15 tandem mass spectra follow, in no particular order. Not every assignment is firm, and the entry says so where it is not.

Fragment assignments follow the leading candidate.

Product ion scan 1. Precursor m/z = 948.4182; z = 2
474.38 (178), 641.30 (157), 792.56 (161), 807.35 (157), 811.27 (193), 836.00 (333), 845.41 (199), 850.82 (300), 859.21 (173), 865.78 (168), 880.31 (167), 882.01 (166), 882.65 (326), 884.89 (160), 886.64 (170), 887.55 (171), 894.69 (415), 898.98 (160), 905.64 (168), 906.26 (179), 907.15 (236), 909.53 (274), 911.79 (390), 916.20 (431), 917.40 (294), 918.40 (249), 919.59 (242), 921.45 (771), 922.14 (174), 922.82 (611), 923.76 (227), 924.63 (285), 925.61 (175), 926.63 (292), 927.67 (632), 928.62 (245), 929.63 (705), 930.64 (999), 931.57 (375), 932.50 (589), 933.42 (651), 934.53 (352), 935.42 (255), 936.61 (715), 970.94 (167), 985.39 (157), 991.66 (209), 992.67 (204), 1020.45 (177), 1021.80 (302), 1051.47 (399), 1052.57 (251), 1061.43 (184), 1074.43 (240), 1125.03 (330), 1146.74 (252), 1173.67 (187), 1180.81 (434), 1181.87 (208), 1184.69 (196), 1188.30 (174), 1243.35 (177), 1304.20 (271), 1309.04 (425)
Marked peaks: 474.38 [y4]; 865.78 [y7]; 922.82 [y8]; 1051.47 [y9]; 1180.81 [y10]; 1309.04 [y11]; 845.41 [b7]; 1146.74 [b10]; 923.76 [y8 isotope]; 1052.57 [y9 isotope]; 1181.87 [y10 isotope]
Assignment: SQDQEQEEGDFEVVTR
Est. probability: 0.90

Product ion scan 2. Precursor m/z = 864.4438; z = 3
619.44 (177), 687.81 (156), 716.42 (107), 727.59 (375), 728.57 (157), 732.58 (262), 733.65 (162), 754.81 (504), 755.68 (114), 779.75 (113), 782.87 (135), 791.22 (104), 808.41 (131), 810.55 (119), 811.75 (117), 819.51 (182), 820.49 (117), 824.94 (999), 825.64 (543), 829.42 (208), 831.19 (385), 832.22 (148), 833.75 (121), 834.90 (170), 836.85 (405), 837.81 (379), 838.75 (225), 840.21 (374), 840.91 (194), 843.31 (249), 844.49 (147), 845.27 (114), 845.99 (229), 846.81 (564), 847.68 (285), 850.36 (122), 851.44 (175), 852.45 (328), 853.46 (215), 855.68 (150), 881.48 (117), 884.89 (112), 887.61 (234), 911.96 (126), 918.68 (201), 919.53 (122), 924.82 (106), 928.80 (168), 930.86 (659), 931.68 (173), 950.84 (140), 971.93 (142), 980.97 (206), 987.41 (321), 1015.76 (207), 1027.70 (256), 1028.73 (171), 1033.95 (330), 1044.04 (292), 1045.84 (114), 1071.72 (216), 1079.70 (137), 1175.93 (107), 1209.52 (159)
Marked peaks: 727.59 [y6]; 855.68 [y7]; 1027.70 [y9]; 836.85 [y14++]; 930.86 [y16++]; 987.41 [y17++]; 1044.04 [y18++]; 619.44 [b6]; 732.58 [b7]; 819.51 [b8]; 1033.95 [b10]; 1045.84 [b19++]; 1209.52 [b22++]; 728.57 [y6 isotope]; 733.65 [b7 isotope]; 820.49 [b8 isotope]; 1028.73 [y9 isotope]
Assignment: AAYEALLSTIQQQFGDQPQDVLR
Est. probability: 0.90

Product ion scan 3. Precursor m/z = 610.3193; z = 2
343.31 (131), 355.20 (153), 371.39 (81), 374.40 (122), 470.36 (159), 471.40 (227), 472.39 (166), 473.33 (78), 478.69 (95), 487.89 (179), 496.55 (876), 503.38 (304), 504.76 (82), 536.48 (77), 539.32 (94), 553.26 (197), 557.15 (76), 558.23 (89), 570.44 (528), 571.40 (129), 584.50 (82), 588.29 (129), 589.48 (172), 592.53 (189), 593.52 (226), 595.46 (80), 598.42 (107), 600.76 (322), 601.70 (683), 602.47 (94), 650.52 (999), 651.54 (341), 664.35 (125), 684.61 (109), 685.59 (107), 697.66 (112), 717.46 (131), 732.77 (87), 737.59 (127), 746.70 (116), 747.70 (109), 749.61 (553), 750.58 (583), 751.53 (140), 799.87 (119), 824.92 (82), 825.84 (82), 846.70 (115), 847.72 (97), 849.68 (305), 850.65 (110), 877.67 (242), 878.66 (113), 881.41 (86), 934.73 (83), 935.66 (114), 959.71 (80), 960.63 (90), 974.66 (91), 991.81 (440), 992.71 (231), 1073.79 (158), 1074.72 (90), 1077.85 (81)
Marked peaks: 374.40 [y3]; 503.38 [y4]; 650.52 [y5]; 749.61 [y6]; 877.67 [y7]; 991.81 [y8]; 496.55 [y8++]; 343.31 [b3]; 471.40 [b4]; 570.44 [b5]; 717.46 [b6]; 846.70 [b7]; 960.63 [b8]; 1073.79 [b9]; 974.66 [y8-NH3]; 601.70 [parent-H2O++]; 571.40 [b5 isotope]; 651.54 [y5 isotope]; 878.66 [y7 isotope]; 992.71 [y8 isotope]; 1074.72 [b9 isotope]
Assignment: DINQVFENLK
Est. probability: 0.99

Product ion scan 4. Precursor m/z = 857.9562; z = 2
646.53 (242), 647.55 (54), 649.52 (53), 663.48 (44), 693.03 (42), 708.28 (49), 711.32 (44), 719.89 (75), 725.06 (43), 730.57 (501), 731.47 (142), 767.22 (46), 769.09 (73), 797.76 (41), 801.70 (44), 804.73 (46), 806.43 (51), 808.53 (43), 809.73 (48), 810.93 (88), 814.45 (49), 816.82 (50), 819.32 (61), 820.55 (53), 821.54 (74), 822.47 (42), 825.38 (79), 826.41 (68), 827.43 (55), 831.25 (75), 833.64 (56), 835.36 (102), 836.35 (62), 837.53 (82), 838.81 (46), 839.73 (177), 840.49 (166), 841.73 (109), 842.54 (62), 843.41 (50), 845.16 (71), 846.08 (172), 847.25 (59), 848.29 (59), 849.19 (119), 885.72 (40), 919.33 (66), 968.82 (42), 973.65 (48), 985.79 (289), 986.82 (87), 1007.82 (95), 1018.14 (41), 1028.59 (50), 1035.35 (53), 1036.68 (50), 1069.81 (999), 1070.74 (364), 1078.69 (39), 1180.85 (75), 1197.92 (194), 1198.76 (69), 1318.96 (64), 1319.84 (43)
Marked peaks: 730.57 [y6]; 1069.81 [y9]; 1197.92 [y10]; 646.53 [b5]; 985.79 [b8]; 839.73 [b7-NH3]; 968.82 [b8-NH3]; 849.19 [parent-H2O++]; 647.55 [b5 isotope]; 731.47 [y6 isotope]; 986.82 [b8 isotope]; 1070.74 [y9 isotope]; 1198.76 [y10 isotope]
Assignment: LYLQQPLEPESELR
Est. probability: 0.90

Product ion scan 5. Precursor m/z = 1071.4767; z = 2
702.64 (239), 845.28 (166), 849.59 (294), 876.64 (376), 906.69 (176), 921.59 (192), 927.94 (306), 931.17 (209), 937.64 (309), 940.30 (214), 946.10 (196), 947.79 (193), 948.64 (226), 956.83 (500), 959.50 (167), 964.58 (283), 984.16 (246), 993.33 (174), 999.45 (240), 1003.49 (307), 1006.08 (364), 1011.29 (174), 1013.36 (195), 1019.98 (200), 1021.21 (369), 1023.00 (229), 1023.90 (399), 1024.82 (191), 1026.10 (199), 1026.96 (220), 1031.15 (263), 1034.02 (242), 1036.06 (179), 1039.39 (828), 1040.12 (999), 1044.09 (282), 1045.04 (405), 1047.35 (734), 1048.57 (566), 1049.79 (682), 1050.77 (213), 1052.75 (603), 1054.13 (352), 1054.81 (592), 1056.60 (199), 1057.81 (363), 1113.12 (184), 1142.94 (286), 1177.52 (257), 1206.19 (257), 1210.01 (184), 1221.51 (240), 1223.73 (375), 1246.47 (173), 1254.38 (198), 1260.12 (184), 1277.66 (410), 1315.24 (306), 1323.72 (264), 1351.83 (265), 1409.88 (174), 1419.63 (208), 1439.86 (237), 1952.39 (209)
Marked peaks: 876.64 [y9]; 1223.73 [y12]; 1351.83 [y13]; 1323.72 [b12]; 1177.52 [b10-H2O]; 1419.63 [b13-NH3]
Assignment: ISQDM[Oxidation]LSQM[Oxidation]EAGLQSDGGSR
Est. probability: 0.90

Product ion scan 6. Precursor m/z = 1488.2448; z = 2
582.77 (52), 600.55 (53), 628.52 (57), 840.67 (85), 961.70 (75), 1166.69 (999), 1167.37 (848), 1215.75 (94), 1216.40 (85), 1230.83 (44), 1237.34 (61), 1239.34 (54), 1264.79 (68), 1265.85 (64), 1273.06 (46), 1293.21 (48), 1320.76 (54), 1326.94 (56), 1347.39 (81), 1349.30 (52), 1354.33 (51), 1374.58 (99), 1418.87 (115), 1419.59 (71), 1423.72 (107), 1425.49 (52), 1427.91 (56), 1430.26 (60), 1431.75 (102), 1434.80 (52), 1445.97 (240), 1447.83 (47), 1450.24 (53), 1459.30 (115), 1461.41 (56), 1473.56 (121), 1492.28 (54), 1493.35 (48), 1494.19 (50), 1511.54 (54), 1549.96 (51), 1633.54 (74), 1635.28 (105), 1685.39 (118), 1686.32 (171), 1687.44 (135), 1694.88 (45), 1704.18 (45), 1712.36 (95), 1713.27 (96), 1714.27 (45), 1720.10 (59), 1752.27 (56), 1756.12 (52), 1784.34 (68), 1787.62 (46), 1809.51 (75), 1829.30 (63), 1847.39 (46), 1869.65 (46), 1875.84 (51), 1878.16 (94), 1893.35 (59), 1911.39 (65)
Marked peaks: 1215.75 [y24++]; 1264.79 [b12]; 1320.76 [y13-NH3]; 1694.88 [y17-NH3]; 1265.85 [b12 isotope]
Assignment: NVANM[Oxidation]VPPPEQAGYPGTSAALEYAVTALK
Est. probability: 0.60
Other possibilities: anything else (prob. 0.40)

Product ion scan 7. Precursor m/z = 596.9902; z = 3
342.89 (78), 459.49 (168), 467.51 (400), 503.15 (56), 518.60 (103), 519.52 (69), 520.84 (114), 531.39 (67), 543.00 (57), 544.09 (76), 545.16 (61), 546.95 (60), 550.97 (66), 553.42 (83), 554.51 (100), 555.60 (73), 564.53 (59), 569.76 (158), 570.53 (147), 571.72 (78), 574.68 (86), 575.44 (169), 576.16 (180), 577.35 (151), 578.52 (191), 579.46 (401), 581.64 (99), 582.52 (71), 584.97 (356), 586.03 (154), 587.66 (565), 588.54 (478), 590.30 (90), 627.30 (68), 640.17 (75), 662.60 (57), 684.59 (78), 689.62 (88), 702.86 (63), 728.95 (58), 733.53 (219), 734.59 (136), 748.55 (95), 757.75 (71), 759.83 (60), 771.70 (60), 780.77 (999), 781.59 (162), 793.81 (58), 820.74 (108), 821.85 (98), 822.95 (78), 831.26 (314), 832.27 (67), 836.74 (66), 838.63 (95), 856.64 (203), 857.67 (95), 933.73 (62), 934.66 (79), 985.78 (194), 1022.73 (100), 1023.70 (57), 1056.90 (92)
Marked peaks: 689.62 [y6]; 467.51 [y8++]; 575.44 [y10++]; 780.77 [y14++]; 520.84 [y14+++]; 831.26 [y15++]; 554.51 [y15+++]; 550.97 [b10++]
Assignment: KTPALETDPM[Oxidation]AVFKPK
Est. probability: 0.99

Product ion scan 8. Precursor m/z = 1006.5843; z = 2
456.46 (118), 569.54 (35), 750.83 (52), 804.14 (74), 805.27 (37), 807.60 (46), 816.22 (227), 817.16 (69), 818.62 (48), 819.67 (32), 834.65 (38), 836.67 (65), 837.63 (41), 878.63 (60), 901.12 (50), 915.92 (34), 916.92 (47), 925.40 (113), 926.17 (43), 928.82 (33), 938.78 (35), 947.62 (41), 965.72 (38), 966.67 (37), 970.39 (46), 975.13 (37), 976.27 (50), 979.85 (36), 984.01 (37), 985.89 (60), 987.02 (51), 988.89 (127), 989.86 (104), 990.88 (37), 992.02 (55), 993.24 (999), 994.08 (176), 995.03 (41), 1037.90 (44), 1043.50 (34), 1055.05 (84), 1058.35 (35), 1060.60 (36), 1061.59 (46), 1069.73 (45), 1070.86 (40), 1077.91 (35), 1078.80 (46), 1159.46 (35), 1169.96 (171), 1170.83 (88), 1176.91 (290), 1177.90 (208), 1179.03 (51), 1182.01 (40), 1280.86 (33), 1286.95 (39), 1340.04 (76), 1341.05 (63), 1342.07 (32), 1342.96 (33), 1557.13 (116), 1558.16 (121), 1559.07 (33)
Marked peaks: 456.46 [y4]; 569.54 [y5]; 1176.91 [y11]; 1340.04 [y12]; 836.67 [b7]; 1557.13 [b14]; 878.63 [y8-NH3]; 818.62 [b7-H2O]; 819.67 [b7-H2O isotope]; 837.63 [b7 isotope]; 1177.90 [y11 isotope]; 1341.05 [y12 isotope]; 1558.16 [b14 isotope]
Assignment: LVSLLM[Oxidation]YPSPNVLIPALR
Est. probability: 0.60
Other possibilities: anything else (prob. 0.40)

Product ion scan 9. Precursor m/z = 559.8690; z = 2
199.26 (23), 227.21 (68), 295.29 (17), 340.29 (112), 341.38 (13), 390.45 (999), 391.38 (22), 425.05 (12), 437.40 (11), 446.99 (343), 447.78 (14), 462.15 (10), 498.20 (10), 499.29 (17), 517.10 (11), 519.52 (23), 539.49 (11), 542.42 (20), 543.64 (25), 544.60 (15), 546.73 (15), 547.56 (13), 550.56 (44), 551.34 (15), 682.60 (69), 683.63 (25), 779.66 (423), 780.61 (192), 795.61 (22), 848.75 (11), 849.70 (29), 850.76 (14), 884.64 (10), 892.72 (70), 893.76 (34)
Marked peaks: 682.60 [y6]; 779.66 [y7]; 390.45 [y7++]; 892.72 [y8]; 446.99 [y8++]; 227.21 [b2]; 340.29 [b3]; 199.26 [a2]; 683.63 [y6 isotope]; 780.61 [y7 isotope]; 893.76 [y8 isotope]
Assignment: LLLPPSPILR
Est. probability: 0.90

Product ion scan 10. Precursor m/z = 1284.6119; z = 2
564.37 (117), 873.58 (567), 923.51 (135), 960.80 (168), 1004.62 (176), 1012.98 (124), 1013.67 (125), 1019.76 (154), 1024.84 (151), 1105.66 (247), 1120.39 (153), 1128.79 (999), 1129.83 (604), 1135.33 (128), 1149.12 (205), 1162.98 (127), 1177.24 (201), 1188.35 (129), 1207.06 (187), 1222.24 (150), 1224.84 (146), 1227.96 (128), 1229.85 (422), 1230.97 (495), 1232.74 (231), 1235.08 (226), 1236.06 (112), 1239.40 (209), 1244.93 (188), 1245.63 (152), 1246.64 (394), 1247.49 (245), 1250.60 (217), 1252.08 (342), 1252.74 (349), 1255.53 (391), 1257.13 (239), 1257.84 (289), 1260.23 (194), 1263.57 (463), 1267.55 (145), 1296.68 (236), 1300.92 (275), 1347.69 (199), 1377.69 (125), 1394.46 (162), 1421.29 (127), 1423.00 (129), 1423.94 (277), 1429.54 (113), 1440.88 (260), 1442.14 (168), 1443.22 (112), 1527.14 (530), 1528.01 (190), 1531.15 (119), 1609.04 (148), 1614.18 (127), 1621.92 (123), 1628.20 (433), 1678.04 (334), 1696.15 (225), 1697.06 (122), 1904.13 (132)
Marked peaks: 873.58 [y9]; 960.80 [y10]; 1128.79 [y12]; 1229.85 [y13]; 1300.92 [y14]; 1527.14 [y16]; 1628.20 [y17]; 1177.24 [y25++]; 1227.96 [y26++]; 1440.88 [b15]; 1609.04 [b17]; 1696.15 [b18]; 923.51 [b10-H2O]; 1024.84 [b11-H2O]; 1423.00 [b15-H2O]; 1423.94 [b15-NH3]; 1678.04 [b18-H2O]; 1904.13 [b21-NH3]; 1129.83 [y12 isotope]; 1528.01 [y16 isotope]; 1697.06 [b18 isotope]
Assignment: NTGSPSPQATTPEATPASPGATSQQGK
Est. probability: 0.90

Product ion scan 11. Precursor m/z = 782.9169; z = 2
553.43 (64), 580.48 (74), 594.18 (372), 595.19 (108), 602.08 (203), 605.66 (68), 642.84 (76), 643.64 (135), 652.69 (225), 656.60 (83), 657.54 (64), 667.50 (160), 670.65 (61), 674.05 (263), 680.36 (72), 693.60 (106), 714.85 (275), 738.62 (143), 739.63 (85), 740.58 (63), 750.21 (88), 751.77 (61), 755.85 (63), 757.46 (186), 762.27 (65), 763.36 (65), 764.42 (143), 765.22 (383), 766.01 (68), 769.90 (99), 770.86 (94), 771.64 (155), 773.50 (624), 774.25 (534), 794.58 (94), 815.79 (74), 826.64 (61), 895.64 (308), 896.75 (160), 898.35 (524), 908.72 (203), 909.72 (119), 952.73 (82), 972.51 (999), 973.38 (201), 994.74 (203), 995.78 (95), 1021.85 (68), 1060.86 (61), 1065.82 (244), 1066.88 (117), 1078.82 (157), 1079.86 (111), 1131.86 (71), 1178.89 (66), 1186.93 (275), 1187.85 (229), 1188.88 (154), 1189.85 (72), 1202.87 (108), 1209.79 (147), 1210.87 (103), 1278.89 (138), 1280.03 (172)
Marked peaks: 580.48 [y5]; 693.60 [y6]; 794.58 [y7]; 895.64 [y8]; 994.74 [y9]; 1065.82 [y10]; 1178.89 [y11]; 670.65 [b7]; 771.64 [b8]; 553.43 [b6-H2O]; 773.50 [parent-H2O++]; 896.75 [y8 isotope]; 995.78 [y9 isotope]; 1066.88 [y10 isotope]
Assignment: EGSLLAVTTIDNGFK
Est. probability: 0.90

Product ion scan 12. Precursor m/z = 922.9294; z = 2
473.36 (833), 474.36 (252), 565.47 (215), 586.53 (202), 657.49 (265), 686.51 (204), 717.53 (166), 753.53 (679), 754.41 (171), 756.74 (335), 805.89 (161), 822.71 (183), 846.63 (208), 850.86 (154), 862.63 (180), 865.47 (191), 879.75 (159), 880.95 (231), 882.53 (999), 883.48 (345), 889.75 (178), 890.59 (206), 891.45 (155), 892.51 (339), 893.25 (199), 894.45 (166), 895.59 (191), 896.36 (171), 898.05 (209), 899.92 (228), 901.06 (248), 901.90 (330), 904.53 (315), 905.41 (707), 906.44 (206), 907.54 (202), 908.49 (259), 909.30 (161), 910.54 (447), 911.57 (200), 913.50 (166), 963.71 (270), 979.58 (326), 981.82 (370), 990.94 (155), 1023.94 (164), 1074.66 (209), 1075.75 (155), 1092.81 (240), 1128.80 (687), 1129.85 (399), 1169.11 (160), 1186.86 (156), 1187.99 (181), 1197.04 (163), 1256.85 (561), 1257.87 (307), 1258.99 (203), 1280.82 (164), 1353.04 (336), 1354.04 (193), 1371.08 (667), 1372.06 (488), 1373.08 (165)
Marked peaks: 565.47 [y4]; 753.53 [y6]; 882.53 [y7]; 981.82 [y8]; 1128.80 [y9]; 1256.85 [y10]; 879.75 [y15++]; 717.53 [b7]; 963.71 [b9]; 1092.81 [b10]; 1280.82 [b12]; 846.63 [b8-H2O]; 1074.66 [b10-H2O]; 754.41 [y6 isotope]; 883.48 [y7 isotope]; 1129.85 [y9 isotope]; 1257.87 [y10 isotope]
Assignment: SAESTLQFVEGMQFDR
Est. probability: 0.90

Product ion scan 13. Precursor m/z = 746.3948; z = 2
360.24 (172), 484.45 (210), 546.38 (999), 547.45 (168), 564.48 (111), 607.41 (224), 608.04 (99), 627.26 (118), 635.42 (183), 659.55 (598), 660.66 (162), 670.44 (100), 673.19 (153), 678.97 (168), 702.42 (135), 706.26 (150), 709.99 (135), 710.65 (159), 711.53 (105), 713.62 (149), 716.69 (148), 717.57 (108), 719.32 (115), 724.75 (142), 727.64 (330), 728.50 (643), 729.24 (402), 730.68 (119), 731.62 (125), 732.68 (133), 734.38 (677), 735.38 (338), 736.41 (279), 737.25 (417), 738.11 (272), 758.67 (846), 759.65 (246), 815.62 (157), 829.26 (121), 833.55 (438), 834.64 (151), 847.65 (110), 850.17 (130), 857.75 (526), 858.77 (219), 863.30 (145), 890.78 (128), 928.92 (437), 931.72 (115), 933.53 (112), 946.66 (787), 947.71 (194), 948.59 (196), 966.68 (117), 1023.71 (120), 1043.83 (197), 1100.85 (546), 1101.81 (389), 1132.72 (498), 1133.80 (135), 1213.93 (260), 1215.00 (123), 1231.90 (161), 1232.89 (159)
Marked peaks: 360.24 [y3]; 659.55 [y5]; 758.67 [y6]; 857.75 [y7]; 928.92 [y8]; 1043.83 [y9]; 1100.85 [y10]; 1213.93 [y11]; 564.48 [b5]; 635.42 [b6]; 734.38 [b7]; 833.55 [b8]; 946.66 [b9]; 1132.72 [b10]; 1231.90 [b11]; 815.62 [b8-H2O]; 546.38 [y4 or b5-H2O]; 737.25 [parent-H2O++]; 660.66 [y5 isotope]; 735.38 [b7 isotope]; 759.65 [y6 isotope]; 834.64 [b8 isotope]; 858.77 [y7 isotope]; 947.71 [b9 isotope]; 1101.81 [y10 isotope]; 1133.80 [b10 isotope]; 1215.00 [y11 isotope]
Assignment: YDIGDAVVLWVNK
Est. probability: 0.99

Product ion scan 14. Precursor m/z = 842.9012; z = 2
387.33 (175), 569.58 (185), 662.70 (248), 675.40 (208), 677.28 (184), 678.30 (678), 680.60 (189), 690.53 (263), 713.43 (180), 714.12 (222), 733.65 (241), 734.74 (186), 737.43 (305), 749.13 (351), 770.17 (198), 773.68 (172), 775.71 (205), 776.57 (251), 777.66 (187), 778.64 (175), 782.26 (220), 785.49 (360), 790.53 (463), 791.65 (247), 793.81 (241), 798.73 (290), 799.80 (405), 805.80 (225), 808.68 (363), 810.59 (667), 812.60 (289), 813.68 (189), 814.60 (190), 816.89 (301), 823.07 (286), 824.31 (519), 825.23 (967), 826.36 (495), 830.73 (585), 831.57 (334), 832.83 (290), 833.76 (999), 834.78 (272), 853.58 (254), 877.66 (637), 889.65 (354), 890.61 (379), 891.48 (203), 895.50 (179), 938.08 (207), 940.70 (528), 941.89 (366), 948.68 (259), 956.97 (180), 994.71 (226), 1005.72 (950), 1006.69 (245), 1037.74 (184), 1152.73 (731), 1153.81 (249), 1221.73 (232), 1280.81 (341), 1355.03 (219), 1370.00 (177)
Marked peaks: 675.40 [y6]; 790.53 [y7]; 877.66 [y8]; 948.68 [y9]; 1005.72 [y10]; 1152.73 [y11]; 1280.81 [y12]; 690.53 [y13++]; 680.60 [b6]; 737.43 [b7]; 808.68 [b8]; 895.50 [b9]; 387.33 [b4-H2O]; 662.70 [b6-H2O]; 833.76 [parent-H2O++]; 791.65 [y7 isotope]; 1006.69 [y10 isotope]; 1153.81 [y11 isotope]
Assignment: AFSVQFGASDSQEGVR
Est. probability: 0.99

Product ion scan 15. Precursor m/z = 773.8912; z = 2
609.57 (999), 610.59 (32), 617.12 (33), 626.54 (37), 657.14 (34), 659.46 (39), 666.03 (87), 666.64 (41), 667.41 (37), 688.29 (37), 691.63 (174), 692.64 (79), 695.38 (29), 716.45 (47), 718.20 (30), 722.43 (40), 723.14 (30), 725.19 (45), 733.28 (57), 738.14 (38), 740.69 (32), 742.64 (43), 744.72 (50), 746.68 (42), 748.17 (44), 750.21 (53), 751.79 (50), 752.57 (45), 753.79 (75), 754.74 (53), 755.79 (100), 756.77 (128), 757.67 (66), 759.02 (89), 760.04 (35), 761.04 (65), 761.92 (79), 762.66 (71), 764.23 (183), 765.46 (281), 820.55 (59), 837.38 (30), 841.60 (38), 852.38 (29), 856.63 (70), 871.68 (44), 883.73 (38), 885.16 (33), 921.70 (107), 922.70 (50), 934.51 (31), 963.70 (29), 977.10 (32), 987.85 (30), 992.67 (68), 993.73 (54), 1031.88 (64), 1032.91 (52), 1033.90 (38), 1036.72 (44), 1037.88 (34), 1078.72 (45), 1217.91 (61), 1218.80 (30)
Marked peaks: 691.63 [y7]; 820.55 [y8]; 921.70 [y9]; 666.03 [y13++]; 626.54 [b6]; 856.63 [b8]; 609.57 [y12++ or b6-NH3]; 692.64 [y7 isotope]; 922.70 [y9 isotope]
Assignment: TDIPQATEPGGFSVK
Est. probability: 0.99

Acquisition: Organism of origin: Selaginella moellendorffii. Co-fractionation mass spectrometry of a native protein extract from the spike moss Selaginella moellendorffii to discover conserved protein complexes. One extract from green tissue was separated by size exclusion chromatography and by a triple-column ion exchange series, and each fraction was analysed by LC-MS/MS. The enzyme used for digestion was trypsin. The mass spectrometer was Orbitrap Fusion Lumos. MS2 resolution: low (0.5 m/z tolerance).